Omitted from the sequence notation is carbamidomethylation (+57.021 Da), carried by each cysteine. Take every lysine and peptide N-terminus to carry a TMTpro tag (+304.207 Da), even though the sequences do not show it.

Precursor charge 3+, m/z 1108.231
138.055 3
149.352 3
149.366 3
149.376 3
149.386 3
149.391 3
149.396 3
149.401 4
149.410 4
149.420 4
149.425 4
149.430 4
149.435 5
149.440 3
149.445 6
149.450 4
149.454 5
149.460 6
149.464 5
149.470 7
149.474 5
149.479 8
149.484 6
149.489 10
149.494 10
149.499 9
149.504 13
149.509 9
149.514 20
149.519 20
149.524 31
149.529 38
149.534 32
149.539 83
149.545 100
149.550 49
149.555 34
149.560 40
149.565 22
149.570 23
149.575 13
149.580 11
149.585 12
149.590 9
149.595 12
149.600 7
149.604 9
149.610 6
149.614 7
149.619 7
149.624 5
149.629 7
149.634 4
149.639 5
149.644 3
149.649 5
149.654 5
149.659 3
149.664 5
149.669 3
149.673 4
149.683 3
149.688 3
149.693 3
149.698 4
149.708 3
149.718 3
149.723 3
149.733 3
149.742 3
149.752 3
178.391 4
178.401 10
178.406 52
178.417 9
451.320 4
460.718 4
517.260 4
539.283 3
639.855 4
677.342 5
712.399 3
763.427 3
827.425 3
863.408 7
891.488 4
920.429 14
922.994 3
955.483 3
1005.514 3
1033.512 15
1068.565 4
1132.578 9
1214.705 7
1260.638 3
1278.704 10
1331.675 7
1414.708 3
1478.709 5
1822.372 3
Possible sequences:
* AADDGEGIVGAAM(+15.99)PDSGPLPLLQDM(+15.99)NK (90%)
Modifications: oxidation on M13 and oxidation on M25 | Calculated monoisotopic mass: 3321.6718 Da | Intensity explained: 12% | Bonds covered: 14 of 26 | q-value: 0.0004 | Protein match: SHC-transforming protein 1 (SHC1, P29353) | Stretches of unproven order: A1-D4, G5-E6, G10-A11, P14-L19, P20-L21, M25-N26
Ion assignments:
m/z 1033.512: b8
m/z 920.429: b7
m/z 1278.704: y8
m/z 1132.578: b9
m/z 1214.705: y8-CH4SO
m/z 1331.675: b12
m/z 863.408: b6
m/z 1478.709: b13
m/z 677.342: b4
m/z 451.320: y1
m/z 1068.565: y6
m/z 891.488: y5-CH4SO
m/z 639.855: y8++
m/z 712.399: y3
m/z 1005.514: a8
m/z 955.483: y5
m/z 1260.638: b11
m/z 827.425: y4
m/z 763.427: y4-CH4SO
m/z 1414.708: b13-CH4SO
m/z 922.994: y14++

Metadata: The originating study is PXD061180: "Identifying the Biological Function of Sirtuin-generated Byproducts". Organism: Homo sapiens. Recorded for this sample: strain: HCT116; material: cell lysate; extract: soluble fraction after 48-58 °C heat gradient; multiplexed treatments: water control, O-acetyl-ADP-ribose, ADP-ribose, nicotinamide, NAD, AMP (1 mM each). Peptides were produced with trypsin as the protease. The spectra come from Orbitrap Fusion Lumos, and fragmentation was by HCD.